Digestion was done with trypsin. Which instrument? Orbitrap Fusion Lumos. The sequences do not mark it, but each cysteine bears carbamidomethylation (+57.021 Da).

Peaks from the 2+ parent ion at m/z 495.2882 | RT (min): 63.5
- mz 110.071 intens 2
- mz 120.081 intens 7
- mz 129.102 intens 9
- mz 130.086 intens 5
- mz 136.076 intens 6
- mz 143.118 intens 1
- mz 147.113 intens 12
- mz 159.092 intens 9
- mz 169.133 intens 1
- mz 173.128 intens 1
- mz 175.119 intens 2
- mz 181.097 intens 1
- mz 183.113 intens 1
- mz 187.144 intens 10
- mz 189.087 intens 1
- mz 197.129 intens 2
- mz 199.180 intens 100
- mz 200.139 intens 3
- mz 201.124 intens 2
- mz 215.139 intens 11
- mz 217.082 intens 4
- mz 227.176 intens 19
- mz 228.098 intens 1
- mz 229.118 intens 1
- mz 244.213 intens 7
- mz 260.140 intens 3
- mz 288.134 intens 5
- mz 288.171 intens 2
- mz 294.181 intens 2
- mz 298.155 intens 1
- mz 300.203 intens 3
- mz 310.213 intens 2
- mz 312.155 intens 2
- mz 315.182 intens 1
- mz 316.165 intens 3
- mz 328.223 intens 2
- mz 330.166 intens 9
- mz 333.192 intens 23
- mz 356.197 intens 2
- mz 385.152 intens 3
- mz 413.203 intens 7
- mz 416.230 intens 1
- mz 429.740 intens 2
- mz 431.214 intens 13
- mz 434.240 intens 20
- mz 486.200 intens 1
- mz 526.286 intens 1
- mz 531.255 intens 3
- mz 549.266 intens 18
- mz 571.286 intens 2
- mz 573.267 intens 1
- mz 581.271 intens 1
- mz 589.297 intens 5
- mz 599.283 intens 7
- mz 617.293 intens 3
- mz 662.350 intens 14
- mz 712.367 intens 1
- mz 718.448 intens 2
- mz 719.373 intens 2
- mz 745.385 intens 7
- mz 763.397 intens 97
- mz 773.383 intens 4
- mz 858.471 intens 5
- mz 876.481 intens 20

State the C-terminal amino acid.
K, that is, lysine.

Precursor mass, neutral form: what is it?
The value is 988.562 Da, the product of (m/z − 1.00728) and 2.

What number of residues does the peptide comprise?
8 residues long.

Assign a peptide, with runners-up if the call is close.
1) IITLDTWK	99%

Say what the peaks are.
y1 = 147.113, y2 = 333.192, y3 = 434.240, y4 = 549.266, y5 = 662.350, y6 = 763.397, y7 = 876.481, b2 = 227.176, b3 = 328.223, y1-18 = 129.102, y1-17 = 130.086, y2-18 = 315.182, y2-17 = 316.165, y3-18 = 416.230, y4-18 = 531.255, y6-18 = 745.385, y7-18 = 858.471, y7-18^2 = 429.740, b3-18 = 310.213, a2 = 199.180, internal-IT-28 = 187.144, internal-DT-28 = 189.087, internal-IT-18 = 197.129, internal-LD-28 = 201.124, internal-IT = 215.139, internal-DT = 217.082, internal-LD = 229.118, internal-TW-28 = 260.140, internal-TW = 288.134, internal-TLD-18 = 312.155, internal-TLD = 330.166, internal-TLDT = 431.214, immonium W = 159.092

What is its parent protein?
Actin, putative (EHI_008780, C4M0P2), residues 747 to 754.

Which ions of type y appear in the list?
y1, y2, y3, y4, y5, y6 and y7.

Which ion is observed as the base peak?
The peak at m/z 199.180 belongs to a2, i.e. the first 2 residues (II), charge 1+, minus CO.

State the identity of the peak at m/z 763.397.
At m/z 763.397: y6, corresponding to the last 6 residues (TLDTWK), charge 1+.